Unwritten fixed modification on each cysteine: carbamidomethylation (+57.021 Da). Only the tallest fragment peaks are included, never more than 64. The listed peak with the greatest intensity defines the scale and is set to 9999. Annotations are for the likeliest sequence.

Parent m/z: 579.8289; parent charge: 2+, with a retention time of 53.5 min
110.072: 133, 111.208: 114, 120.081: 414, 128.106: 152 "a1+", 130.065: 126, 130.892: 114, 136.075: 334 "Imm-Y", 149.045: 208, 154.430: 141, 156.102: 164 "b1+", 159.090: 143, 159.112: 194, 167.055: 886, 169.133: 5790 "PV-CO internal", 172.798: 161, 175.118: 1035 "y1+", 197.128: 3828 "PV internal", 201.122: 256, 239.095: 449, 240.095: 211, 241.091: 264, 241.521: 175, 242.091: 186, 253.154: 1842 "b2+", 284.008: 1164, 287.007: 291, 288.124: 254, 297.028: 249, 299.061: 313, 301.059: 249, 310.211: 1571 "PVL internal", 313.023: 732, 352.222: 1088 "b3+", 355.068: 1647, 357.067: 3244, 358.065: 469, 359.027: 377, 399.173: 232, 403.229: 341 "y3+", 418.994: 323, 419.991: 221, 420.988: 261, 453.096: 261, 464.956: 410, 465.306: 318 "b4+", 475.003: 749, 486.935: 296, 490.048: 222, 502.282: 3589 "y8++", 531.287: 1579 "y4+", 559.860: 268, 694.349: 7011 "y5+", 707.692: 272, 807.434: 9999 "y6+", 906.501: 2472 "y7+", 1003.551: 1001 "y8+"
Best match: (ac)-LPVLYQVER
P(correct): 99%
Modifications: acetylation on the N-terminus | Elemental formula: C54H87N13O15 | Calculated mass: 1157.6445 Da | Precursor mass error: -1.0 ppm | Backbone bonds with an ion: 7 of 8 | Protein: Acyl-coenzyme A thioesterase 8 (ACOT8, O14734) | Position in protein: 92-100 | Protein's organism: Homo sapiens | Precursor neutral mass: 1157.643 Da

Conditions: Organism: Homo sapiens. Digested with trypsin. The technique used to fragment the peptides was HCD.